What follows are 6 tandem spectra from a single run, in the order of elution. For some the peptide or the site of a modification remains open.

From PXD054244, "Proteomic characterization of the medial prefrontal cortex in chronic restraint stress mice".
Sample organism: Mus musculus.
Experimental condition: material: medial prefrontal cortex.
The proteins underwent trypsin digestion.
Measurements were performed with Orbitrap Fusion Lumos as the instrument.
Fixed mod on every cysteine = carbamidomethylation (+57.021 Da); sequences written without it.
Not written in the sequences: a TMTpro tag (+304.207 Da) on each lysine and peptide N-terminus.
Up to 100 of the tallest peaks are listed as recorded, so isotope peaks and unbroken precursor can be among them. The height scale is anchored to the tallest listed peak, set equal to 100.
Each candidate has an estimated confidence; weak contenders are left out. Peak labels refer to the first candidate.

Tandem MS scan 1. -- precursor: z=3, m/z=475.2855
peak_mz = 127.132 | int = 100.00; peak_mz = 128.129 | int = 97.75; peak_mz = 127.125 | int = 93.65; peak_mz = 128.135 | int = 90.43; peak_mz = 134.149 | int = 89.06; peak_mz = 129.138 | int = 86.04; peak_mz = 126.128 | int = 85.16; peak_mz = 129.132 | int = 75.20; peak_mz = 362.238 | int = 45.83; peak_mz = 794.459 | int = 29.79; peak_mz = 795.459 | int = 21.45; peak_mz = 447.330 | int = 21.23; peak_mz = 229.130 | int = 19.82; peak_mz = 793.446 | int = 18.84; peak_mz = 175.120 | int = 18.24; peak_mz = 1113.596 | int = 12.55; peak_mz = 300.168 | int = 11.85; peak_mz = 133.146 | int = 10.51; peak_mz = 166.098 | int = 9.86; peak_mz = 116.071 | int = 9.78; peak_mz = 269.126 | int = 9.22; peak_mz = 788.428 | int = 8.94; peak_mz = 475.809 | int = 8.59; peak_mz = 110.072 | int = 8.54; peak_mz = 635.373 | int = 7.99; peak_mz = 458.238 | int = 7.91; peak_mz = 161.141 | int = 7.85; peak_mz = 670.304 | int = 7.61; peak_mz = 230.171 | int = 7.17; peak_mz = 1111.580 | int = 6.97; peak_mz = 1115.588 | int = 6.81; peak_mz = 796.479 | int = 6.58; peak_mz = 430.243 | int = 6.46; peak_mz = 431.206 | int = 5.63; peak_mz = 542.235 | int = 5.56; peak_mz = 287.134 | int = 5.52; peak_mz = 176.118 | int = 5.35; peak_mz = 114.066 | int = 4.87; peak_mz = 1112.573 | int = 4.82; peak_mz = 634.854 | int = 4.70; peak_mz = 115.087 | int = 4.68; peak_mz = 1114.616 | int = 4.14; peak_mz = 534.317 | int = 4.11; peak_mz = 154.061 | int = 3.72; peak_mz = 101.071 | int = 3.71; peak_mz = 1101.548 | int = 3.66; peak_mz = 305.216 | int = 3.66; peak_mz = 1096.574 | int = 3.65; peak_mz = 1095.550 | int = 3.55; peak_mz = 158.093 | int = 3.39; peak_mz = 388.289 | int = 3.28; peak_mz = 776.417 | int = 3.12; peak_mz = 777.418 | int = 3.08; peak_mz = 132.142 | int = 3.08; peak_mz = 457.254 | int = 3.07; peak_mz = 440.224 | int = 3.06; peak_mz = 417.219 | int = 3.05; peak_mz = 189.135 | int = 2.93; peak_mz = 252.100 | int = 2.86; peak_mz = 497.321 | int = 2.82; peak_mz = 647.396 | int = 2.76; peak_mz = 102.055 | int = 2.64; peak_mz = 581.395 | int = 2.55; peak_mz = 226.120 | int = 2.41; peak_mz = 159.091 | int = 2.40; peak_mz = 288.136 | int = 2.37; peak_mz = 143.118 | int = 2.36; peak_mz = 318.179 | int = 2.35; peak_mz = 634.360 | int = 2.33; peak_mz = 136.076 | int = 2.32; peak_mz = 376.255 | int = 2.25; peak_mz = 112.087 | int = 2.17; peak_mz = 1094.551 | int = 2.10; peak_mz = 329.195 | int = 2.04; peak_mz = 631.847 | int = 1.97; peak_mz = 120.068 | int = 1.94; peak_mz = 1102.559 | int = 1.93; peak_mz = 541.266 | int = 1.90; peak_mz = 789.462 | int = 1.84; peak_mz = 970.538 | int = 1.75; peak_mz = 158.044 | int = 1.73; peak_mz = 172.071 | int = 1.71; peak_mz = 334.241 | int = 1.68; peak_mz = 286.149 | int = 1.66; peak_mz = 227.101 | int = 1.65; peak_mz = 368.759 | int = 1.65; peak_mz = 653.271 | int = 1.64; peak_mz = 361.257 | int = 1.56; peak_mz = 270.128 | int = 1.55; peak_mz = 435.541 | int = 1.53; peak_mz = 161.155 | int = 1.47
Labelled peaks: no ion series assigned
ID: not identified
Measured neutral mass: 1422.835 Da

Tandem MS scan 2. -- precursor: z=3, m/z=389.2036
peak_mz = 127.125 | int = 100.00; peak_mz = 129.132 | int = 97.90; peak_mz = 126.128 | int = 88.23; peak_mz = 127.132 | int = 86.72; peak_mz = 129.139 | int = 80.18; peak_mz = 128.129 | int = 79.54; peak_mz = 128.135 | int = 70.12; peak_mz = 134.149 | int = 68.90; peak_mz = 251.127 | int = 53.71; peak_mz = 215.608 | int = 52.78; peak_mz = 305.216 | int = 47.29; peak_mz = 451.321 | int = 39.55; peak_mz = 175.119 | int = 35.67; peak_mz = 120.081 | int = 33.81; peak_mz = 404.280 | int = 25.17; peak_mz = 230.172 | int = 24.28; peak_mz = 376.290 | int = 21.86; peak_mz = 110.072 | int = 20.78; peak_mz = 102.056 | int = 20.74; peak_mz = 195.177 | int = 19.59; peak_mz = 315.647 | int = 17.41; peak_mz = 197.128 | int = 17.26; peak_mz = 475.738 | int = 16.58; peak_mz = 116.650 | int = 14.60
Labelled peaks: no ion series assigned
ID: unknown
Measured neutral mass: 1164.589 Da

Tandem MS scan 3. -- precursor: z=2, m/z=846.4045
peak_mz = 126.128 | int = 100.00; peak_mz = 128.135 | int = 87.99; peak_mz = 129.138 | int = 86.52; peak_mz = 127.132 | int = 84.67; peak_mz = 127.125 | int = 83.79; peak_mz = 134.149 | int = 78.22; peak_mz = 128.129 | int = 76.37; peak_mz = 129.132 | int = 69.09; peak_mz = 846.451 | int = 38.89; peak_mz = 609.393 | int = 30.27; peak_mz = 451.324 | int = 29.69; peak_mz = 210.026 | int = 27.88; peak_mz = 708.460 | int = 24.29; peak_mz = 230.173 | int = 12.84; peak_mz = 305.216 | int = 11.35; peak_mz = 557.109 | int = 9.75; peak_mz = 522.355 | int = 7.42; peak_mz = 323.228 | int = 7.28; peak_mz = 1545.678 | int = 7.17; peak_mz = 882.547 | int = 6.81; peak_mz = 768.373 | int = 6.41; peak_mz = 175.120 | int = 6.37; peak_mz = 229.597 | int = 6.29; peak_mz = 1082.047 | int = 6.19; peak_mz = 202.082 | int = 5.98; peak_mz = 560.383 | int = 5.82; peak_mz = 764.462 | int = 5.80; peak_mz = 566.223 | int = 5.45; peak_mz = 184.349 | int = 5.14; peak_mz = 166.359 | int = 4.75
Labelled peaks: no ion series assigned
ID: unidentified
Measured neutral mass: 1690.794 Da

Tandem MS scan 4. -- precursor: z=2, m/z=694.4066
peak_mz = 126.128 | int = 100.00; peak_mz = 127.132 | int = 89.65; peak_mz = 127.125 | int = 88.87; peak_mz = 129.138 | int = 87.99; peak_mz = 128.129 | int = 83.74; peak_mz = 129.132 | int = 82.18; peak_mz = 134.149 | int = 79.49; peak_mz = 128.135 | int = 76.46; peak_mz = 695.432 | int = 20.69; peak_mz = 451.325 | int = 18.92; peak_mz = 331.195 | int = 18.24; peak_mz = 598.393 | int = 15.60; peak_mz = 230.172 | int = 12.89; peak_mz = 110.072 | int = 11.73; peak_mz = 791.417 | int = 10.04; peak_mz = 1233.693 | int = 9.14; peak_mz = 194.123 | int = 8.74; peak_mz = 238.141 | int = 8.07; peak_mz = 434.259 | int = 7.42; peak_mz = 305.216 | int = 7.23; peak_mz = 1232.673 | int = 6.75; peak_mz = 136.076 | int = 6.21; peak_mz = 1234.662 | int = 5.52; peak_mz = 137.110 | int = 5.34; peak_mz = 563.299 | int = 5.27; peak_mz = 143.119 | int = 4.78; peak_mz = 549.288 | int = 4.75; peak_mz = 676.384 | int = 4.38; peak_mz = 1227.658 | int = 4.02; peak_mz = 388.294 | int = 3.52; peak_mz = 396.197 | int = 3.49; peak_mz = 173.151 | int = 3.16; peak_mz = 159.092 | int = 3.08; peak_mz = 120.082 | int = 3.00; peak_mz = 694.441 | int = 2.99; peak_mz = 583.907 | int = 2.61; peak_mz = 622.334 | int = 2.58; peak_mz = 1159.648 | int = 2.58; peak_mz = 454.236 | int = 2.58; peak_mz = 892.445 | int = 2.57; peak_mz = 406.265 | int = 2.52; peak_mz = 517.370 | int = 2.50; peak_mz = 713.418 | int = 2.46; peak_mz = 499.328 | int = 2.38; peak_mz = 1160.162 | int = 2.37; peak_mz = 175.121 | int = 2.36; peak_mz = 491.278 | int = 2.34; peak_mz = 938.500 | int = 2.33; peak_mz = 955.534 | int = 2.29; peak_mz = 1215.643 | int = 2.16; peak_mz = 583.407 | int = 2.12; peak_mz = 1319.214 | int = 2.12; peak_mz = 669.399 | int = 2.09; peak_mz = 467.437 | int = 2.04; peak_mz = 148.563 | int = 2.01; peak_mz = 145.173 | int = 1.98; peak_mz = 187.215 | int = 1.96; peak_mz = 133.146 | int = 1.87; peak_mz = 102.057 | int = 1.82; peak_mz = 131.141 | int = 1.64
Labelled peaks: no ion series assigned
ID: unassigned
Measured neutral mass: 1386.799 Da

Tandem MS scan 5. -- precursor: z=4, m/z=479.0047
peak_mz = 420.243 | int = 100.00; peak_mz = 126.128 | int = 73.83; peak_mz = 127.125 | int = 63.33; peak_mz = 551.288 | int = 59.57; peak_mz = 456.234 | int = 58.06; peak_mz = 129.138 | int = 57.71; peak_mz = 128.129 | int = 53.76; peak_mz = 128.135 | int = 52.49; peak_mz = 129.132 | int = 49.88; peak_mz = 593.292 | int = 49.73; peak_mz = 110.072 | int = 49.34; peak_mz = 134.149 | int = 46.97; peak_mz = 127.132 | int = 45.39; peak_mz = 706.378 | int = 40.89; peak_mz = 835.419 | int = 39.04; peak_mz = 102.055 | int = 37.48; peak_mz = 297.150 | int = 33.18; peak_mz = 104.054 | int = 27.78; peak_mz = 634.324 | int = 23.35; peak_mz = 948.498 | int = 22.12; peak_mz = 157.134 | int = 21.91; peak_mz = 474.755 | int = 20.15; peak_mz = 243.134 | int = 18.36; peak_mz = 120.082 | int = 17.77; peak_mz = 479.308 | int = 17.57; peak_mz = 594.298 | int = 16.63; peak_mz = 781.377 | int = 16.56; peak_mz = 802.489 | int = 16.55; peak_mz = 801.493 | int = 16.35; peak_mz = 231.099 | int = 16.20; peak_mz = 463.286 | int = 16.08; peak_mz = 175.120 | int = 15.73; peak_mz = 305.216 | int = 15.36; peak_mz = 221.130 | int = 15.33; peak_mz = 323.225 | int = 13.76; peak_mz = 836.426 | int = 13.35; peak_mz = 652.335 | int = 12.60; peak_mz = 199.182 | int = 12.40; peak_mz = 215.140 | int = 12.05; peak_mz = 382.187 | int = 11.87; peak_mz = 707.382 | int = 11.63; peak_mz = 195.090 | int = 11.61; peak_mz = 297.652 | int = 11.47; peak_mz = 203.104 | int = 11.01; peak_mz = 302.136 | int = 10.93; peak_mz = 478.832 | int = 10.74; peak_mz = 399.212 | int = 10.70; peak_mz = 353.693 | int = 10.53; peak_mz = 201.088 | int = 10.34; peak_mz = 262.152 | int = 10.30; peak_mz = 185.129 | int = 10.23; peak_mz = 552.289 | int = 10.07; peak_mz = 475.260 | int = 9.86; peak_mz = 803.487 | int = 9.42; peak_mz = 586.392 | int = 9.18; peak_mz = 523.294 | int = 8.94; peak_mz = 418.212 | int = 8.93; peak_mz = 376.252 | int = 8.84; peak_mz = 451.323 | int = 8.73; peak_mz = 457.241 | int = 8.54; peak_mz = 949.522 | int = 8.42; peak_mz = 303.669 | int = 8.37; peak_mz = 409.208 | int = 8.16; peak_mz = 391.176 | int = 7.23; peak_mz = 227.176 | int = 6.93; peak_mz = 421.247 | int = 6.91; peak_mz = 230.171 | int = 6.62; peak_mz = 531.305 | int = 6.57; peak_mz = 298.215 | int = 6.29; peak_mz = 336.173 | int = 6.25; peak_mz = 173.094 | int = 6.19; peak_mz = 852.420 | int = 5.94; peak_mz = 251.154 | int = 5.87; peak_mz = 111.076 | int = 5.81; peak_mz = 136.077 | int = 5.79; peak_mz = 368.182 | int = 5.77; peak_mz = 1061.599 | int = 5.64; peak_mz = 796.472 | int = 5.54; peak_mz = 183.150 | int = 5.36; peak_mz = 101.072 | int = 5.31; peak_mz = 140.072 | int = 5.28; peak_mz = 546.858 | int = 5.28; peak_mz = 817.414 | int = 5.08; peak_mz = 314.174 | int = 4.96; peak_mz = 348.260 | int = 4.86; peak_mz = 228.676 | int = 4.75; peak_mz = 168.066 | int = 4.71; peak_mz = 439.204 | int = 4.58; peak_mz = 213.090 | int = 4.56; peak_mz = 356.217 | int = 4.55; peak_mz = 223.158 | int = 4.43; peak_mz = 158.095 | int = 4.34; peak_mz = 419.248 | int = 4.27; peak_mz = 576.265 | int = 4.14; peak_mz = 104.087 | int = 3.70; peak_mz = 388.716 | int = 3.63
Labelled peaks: no ion series assigned
ID: unassigned
Measured neutral mass: 1911.990 Da

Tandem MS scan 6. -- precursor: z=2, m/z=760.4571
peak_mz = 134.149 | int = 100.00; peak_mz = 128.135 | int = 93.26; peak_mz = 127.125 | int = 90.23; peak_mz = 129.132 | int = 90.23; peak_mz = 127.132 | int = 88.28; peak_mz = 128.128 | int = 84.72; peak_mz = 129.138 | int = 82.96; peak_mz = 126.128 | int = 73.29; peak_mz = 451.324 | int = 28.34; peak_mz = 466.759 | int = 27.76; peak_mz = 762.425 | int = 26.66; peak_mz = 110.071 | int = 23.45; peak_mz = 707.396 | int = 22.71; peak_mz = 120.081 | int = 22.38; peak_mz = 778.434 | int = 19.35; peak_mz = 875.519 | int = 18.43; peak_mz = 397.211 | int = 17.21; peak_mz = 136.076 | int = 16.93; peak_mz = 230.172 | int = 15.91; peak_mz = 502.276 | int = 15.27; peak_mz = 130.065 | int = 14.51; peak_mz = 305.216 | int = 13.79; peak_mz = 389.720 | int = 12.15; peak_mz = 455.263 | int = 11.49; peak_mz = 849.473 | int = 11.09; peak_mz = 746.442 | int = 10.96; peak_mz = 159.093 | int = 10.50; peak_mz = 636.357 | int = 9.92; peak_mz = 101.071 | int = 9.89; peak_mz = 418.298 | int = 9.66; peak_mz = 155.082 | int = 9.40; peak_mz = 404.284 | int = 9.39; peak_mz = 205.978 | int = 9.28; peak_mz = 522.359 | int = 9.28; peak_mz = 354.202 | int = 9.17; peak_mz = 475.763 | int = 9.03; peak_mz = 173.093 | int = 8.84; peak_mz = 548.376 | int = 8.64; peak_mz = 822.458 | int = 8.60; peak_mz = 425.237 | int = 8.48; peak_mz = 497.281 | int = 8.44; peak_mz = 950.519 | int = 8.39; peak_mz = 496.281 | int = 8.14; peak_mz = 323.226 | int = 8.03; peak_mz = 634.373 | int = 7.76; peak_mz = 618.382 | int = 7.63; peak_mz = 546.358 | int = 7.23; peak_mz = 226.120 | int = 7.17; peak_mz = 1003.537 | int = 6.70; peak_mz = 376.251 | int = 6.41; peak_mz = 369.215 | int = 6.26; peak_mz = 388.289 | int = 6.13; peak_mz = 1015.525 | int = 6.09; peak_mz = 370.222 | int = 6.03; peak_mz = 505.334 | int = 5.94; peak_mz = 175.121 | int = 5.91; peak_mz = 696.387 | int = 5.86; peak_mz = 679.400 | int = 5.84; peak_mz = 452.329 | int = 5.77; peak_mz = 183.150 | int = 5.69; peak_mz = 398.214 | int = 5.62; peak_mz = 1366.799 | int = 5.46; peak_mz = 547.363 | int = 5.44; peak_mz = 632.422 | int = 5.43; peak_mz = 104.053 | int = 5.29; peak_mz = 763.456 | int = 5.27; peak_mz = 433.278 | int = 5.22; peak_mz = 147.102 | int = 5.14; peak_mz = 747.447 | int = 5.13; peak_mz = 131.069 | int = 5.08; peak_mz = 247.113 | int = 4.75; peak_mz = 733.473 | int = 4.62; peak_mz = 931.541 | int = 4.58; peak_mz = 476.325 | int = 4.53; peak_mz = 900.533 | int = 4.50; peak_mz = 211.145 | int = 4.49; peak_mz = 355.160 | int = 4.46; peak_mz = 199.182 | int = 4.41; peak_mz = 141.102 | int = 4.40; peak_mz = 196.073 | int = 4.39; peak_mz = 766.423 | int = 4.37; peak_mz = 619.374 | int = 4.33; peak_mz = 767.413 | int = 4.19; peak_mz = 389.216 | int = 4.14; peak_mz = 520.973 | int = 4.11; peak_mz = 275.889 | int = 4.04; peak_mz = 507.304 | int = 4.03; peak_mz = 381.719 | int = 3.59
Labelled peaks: no ion series assigned
ID: unknown
Measured neutral mass: 1518.900 Da